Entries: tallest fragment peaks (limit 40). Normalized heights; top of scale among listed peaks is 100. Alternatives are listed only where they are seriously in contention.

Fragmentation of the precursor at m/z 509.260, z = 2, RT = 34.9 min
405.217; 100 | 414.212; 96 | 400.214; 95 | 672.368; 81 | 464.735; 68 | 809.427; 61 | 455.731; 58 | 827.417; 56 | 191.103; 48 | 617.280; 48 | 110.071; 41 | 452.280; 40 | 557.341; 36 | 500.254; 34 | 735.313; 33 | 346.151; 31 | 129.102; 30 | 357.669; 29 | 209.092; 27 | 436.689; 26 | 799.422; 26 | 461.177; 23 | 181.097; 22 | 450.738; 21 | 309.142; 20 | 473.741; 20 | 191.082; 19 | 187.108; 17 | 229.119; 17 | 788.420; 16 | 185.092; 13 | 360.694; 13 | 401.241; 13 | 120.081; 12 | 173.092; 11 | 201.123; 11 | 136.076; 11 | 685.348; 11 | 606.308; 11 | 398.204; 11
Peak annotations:
y2 +TA	191.10
y4 +PL	401.24
y5 +R	557.34
y6 +D	672.37
y7 +H	809.43
y7++	405.22
b2 +[Gln->pyro-Glu]-QP	209.09
b3 +H	346.15
b4 +D	461.18
b5 +R	617.28
b5++	309.14
b6++ +P	357.67
b7 +L	827.42
b7++	414.21
b8++ +T	464.74
y2-H2O	173.09
b2-H2O	191.08
b8-H2O++	455.73
a2	181.10
a7	799.42
p-H2O++	500.25
imm H	110.07
Call: [Gln->pyro-Glu]-QPHDRPLTA
Estimated probability: 0.99
Formula: C44H68N14O14; Monoisotopic mass: 1016.5039 Da; Bond coverage: 7 of 8; Protein match: Retinoic acid-induced protein 1 (RAI1, Q7Z5J4); Measured neutral mass: 1016.505 Da; Residues the ladder does not order: Q1-P2

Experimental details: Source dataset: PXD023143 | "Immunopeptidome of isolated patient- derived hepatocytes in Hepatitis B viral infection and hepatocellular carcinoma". Biological source: Homo sapiens. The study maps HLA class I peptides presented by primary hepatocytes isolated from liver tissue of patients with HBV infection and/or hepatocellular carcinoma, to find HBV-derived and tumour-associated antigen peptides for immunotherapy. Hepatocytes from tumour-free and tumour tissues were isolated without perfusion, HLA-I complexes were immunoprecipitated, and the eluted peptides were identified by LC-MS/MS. No protease step here; the peptides were measured undigested. Instrument: Orbitrap Fusion Lumos (fragmentation by HCD).